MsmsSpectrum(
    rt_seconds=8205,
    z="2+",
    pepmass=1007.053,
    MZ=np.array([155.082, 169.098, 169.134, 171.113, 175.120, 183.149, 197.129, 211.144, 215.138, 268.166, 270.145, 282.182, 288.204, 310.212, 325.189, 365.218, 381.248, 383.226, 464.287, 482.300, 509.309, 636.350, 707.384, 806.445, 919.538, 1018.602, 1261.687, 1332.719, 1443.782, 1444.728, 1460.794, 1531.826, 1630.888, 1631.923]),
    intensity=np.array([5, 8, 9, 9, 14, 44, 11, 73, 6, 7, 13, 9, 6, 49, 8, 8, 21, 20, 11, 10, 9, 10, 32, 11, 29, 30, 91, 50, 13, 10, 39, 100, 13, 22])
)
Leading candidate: TAPLVAQAGADVLVAGSAVFR, 90%
Formula: C90H149N25O27; Share of listed intensity explained: 90%; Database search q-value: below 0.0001; Protein match: Ribulose-phosphate 3-epimerase (rpe, Q5LVC3); Position in protein: 183-203; Taxon: Ruegeria pomeroyi
Identified fragments:
ion	m/z
y16	1531.826
y13	1261.687
int(PL)	211.144
y14	1332.719
int(PLV)	310.212
int(PL-CO)	183.149
y15	1460.794
y7	707.384
y10	1018.602
y9	919.538
int(APLV)	381.248
b4	383.226
y1	175.120
y17	1630.888
y15-NH3	1443.782
b3	270.145
b5-H2O	464.287
y8	806.445
b5	482.300
y6	636.350
int(VA)	171.113
int(APL)	282.182
int(PLVAQ)	509.309
int(AP)	169.098
b4-H2O	365.218
b2-H2O	155.082

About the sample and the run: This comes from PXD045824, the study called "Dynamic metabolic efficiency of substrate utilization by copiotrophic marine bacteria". The study covers Alteromonas macleodii and Ruegeria pomeroyi DSS-3. Sample details: strain: DSS-3; material: cells; medium: acetate. Cleavage enzyme: trypsin. Note that the instrument was Orbitrap Fusion.